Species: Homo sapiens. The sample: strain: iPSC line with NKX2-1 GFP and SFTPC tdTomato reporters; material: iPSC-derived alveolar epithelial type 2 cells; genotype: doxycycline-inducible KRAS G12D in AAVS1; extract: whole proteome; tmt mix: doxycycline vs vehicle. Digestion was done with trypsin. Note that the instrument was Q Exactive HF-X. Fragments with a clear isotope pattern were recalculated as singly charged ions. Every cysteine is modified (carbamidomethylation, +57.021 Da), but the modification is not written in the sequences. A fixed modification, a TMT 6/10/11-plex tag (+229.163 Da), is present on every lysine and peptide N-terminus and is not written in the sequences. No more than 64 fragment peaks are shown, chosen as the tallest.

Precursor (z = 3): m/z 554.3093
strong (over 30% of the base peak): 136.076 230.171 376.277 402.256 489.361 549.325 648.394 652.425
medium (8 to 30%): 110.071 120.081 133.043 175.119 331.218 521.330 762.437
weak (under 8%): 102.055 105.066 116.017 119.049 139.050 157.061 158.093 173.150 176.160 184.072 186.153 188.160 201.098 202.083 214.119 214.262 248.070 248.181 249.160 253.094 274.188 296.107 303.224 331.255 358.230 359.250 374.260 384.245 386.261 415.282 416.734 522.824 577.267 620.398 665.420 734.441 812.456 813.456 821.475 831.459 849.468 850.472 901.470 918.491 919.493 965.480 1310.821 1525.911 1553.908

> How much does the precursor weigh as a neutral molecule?
1659.906 Da, the result of (m/z minus 1.00728) times 3.

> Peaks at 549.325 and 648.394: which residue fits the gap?
Measured gap 99.069 versus residue mass 99.068: a match to valine (V).

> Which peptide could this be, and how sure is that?
TAFVNSCYIK
Estimated confidence: high

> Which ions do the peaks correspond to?
- 120.08: imm. F
- 133.04: imm. C(cam)
- 136.08: imm. Y
- 184.07: internal NS-H2O
- 202.08: internal NS
- 214.12: internal VN
- 230.17: intact tag
- 248.07: internal SC
- 303.22: a1
- 331.22: b1
- 359.25: y1-NH3
- 374.26: a2
- 376.28: y1
- 384.25: b2-H2O
- 402.26: b2
- 489.36: y2
- 521.33: a3
- 549.33: b3
- 620.40: a4
- 648.39: b4
- 652.43: y3
- 734.44: a5
- 762.44: b5
- 812.46: y4
- 821.48: a6
- 831.46: b6-H2O
- 849.47: b6

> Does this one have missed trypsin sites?
Zero missed sites.